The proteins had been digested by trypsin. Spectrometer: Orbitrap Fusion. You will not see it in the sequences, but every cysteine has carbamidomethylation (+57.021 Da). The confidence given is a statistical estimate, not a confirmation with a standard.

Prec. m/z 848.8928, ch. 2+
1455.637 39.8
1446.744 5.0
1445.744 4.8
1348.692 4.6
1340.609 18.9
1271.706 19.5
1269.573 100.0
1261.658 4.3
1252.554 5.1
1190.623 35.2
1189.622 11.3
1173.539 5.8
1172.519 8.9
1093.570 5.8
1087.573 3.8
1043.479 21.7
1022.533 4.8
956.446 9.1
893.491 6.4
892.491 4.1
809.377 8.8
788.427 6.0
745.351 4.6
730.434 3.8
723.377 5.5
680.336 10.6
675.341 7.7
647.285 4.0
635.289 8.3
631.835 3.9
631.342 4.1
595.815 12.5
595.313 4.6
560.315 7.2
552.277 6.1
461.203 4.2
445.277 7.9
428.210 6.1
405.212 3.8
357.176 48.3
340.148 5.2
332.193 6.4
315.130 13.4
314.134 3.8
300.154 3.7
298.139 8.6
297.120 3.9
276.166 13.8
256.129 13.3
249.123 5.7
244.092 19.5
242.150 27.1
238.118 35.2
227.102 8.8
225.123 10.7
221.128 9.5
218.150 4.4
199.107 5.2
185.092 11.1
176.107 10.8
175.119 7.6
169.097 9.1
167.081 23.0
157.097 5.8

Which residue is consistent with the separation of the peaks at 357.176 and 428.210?
The spacing comes out at 71.034. That corresponds to alanine (A), residue mass 71.037.

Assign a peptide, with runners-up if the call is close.
IQDAPESFEQFETR, 99%

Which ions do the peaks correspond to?
1269.573 = y10; 357.176 = b3; 1455.637 = y12; 242.150 = b2; 1043.479 = y8; 244.092 = internal QD; 1340.609 = y11; 276.166 = y2; 315.130 = internal QDA; 225.123 = b2-NH3; 680.336 = y5; 956.446 = y7; 169.097 = internal AP; 1172.519 = y9; 227.102 = internal PE; 809.377 = y6; 298.139 = internal APE; 635.289 = y10++; 175.119 = y1; 428.210 = b4; 552.277 = y4; 340.148 = b3-NH3; 199.107 = internal PE-CO; 1252.554 = y10-NH3; 461.203 = internal PESF; 405.212 = y3; 314.134 = internal PES

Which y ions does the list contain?
y1, y2, y3, y4, y5, y6, y7, y8, y9, y10, y11 and y12.

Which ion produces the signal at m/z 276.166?
The peak at m/z 276.166 comes from y2, that is, the last 2 residues (TR), charge 1+.

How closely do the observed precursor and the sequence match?
theoretical_mz=848.8943; error=-1.8 ppm.

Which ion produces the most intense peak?
The peak at m/z 1269.573 is the ion y10, which here means the last 10 residues (PESFEQFETR), charge 1+.